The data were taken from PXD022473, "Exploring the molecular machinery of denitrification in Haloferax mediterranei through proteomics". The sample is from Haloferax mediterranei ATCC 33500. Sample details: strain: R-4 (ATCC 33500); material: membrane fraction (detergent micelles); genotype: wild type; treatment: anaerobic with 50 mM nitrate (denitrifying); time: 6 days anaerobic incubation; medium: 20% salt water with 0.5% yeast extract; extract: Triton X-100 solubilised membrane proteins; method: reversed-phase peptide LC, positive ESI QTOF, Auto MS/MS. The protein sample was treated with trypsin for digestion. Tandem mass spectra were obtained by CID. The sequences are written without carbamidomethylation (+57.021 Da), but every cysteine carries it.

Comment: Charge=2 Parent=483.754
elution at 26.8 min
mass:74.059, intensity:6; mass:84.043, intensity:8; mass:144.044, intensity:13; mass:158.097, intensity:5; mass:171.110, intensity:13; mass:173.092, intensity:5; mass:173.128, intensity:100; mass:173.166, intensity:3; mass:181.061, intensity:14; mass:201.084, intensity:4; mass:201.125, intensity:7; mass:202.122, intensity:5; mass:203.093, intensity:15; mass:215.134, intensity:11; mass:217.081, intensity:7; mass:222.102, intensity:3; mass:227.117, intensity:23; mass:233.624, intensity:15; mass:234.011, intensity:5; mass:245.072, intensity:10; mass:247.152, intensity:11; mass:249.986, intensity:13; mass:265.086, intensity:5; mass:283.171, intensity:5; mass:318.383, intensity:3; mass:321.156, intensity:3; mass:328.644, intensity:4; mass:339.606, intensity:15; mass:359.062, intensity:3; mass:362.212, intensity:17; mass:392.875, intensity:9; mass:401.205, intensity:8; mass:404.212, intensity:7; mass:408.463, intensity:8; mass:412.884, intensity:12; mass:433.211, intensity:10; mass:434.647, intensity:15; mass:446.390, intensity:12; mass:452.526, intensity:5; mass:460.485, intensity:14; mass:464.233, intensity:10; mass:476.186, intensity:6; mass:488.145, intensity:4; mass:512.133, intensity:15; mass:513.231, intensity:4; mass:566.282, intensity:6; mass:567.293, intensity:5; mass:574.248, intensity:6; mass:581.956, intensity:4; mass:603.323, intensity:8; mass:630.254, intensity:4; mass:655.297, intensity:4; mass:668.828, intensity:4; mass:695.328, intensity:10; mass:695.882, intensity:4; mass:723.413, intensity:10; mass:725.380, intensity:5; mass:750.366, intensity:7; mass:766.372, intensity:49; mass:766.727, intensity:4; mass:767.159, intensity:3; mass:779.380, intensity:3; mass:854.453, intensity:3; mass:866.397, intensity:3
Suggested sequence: TVAEEVYR
Certainty: 85%
Also possible: none found
Mods: none
Chemical formula: C42H67N11O15
Monoisotopic mass: 965.4818 Da
Explained intensity: 31%
Cleavages seen: 3 of 7
Protein: Menaquinone biosynthesis methyltransferase UbiE (ubiE, I3R8H9)
Protein's organism: Haloferax mediterranei
Neutral mass: 965.493 Da
Marked peaks: a1 (74.059), imm(E-H2O) (84.043), a2 (173.128), b2 (201.125), y2-NH3 (321.156), b4 (401.205), y4 (566.282), y5 (695.328), y6 (766.372)